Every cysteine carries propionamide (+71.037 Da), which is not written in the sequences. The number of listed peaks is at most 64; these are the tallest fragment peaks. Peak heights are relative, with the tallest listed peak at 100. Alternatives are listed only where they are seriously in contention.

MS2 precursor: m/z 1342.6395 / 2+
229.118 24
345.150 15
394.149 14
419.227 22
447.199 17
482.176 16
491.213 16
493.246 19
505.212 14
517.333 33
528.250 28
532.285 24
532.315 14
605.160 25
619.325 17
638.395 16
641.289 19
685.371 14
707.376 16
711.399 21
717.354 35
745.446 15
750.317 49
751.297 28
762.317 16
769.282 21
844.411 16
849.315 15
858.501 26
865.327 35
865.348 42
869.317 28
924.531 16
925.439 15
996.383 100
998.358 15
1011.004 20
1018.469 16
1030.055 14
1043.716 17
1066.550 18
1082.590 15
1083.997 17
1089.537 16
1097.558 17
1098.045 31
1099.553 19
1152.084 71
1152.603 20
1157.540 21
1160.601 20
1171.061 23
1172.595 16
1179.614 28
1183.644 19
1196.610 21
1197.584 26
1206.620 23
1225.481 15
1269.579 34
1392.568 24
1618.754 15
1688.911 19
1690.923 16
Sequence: DLDFMQDMPEGLLLDADTFSALVK
Assignment confidence: 0.90
Chemical formula: C119H186N26O40S2
Matched intensity: 29%
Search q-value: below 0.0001
Protein: Phosphatidylinositol 4-phosphate 5-kinase type-1 gamma (PIP5K1C, O60331)
Protein's organism: Homo sapiens
Neutral mass: 2683.264 Da
Fragment ions:
229.12 b2
419.23 int FSAL
491.21 b4
517.33 y5
750.32 b6
865.35 b7
996.38 b8
1066.55 y10
1097.56 y20^2
1171.06 y21^2
1179.61 y11
1392.57 b12
1618.75 b14
1688.91 y16

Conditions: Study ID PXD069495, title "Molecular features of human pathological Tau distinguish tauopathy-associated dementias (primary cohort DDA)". The specimen is from Homo sapiens. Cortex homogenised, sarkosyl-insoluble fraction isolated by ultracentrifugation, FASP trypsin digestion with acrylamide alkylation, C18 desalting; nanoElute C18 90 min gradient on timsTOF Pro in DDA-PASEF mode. Sample details: material: cerebral cortex; clinical group: Alzheimer disease; extract: sarkosyl-insoluble fraction. Peptides were generated by digestion with trypsin. Instrument | timsTOF Pro.